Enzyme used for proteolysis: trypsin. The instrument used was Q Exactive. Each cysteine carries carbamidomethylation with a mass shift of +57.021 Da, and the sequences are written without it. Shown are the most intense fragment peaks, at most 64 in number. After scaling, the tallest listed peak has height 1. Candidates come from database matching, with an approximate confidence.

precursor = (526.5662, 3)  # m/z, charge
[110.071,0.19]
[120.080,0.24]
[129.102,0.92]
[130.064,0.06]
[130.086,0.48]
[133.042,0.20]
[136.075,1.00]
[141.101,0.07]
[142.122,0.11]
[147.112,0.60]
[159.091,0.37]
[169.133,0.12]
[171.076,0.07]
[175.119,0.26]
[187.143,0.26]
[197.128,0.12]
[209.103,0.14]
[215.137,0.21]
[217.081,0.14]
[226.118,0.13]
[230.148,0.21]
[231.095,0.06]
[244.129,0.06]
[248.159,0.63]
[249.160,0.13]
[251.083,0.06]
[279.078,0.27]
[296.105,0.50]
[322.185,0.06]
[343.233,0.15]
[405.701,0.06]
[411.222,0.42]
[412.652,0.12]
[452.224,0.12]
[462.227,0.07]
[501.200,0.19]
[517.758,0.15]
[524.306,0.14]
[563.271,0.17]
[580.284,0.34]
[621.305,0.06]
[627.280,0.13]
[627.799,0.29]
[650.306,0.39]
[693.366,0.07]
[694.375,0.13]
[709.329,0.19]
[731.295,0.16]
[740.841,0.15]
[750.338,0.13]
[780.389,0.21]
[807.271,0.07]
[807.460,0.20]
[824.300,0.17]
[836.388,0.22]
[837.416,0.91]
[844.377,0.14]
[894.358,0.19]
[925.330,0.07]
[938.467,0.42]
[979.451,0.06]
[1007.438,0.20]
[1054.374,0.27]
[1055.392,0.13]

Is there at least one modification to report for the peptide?
No, there is none to report.

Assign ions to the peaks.
y1 +K	147.112
y2 +T	248.159
y3 +Y	411.222
y4 +I	524.306
y10(2+)	627.799
y11(2+) +Y	709.329
b6	824.300
b6(2+)	412.652
b8 +TE	1054.374
y1-H2O	129.102
y1-NH3	130.086
y2-H2O	230.148
b6-NH3	807.271
a1	133.042
a2	296.105
internal NRDD	501.200
immonium Y	136.075

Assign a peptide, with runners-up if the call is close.
CYNRDDTEIYTK
Probability correct: 0.99
Not ruled out: none found

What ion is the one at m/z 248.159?
The peak at m/z 248.159 belongs to y2, i.e. the last 2 residues (TK), charge 1+.

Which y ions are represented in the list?
y1, y2, y3, y4, y10 and y11.

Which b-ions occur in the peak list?
b6 and b8.